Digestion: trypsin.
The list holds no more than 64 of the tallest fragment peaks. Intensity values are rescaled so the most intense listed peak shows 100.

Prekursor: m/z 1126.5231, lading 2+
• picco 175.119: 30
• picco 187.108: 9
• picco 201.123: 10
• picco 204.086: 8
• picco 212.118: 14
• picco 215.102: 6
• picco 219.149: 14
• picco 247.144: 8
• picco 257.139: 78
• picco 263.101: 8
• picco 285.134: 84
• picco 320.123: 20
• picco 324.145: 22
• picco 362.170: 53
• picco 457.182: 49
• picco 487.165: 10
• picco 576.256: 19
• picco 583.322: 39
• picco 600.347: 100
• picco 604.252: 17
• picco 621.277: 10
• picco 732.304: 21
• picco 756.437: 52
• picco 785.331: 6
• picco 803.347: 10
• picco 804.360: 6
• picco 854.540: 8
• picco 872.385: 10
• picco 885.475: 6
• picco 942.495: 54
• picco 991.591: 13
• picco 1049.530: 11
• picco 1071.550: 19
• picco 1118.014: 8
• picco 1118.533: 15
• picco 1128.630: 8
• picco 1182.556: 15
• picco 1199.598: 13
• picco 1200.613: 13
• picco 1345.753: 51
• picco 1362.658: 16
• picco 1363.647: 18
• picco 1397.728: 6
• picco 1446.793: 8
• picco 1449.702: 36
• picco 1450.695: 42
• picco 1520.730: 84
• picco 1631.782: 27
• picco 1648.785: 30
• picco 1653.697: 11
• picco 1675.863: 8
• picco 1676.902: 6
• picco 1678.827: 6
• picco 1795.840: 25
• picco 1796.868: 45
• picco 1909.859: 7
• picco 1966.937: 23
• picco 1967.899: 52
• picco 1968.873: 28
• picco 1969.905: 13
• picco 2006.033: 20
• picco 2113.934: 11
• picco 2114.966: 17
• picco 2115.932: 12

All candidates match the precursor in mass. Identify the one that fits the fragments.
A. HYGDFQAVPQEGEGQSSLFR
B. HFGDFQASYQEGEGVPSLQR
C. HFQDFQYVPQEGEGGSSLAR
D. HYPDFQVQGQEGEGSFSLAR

It is B, HFGDFQASYQEGEGVPSLQR. b and y ions matched: 2 for A, 19 for B, 6 for C and 2 for D.

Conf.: secure
Interpreted peaks: y5 at 600.347, b2 at 285.134, y14 at 1520.730, a2 at 257.139, y9 at 942.495, y18 at 1967.899, y7 at 756.437, b4 at 457.182, y13 M+1 at 1450.695, y5-NH3 at 583.322, y13 at 1449.702, y15 at 1648.785, y1 at 175.119, y15-NH3 at 1631.782, y16 at 1795.840, b3-H2O at 324.145, b6 at 732.304, int FGD at 320.123, a5 at 576.256, y10 at 1071.550, b5 at 604.252, y19 at 2114.966, y12 at 1362.658, y11-NH3 at 1182.556, y11 at 1199.598, int SL at 201.123, b7 at 803.347, int DF at 263.101, precursor-NH3++ at 1118.014, y8 at 885.475, b7-H2O at 785.331